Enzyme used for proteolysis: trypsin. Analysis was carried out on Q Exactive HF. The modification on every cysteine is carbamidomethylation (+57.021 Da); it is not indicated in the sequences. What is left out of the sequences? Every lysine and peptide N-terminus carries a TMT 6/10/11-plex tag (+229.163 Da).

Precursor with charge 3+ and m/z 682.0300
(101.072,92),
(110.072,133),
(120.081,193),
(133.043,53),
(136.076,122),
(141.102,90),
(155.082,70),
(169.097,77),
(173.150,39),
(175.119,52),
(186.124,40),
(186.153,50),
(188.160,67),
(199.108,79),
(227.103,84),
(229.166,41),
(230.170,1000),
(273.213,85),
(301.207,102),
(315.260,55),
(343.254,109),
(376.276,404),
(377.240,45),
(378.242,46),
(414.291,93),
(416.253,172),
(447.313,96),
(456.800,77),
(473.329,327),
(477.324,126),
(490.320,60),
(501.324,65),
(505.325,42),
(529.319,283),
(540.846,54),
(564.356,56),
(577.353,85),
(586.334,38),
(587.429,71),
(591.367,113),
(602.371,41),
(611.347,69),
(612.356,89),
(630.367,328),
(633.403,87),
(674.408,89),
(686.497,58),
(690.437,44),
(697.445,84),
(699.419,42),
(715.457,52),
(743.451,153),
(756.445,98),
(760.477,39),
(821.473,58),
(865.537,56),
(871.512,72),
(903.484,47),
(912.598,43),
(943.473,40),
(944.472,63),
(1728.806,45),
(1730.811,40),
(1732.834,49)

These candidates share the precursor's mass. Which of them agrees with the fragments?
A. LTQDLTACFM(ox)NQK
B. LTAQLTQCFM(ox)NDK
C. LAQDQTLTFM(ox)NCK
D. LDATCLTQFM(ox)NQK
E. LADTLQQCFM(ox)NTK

The answer is E.

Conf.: 99%
What each peak is: imm. Q at 101.07, imm. F at 120.08, imm. C(cam) at 133.04, tag ion at 230.17, a1 at 315.26, b1 at 343.25, y1 at 376.28, b2 at 414.29, y2 at 477.32, a3 at 501.32, b3 at 529.32, y3 at 591.37, a4 at 602.37, b4-H2O at 612.36, b4 at 630.37, y4-CH4SO at 674.41, a5 at 715.46, b5 at 743.45, y5-CH4SO at 821.47, b6 at 871.51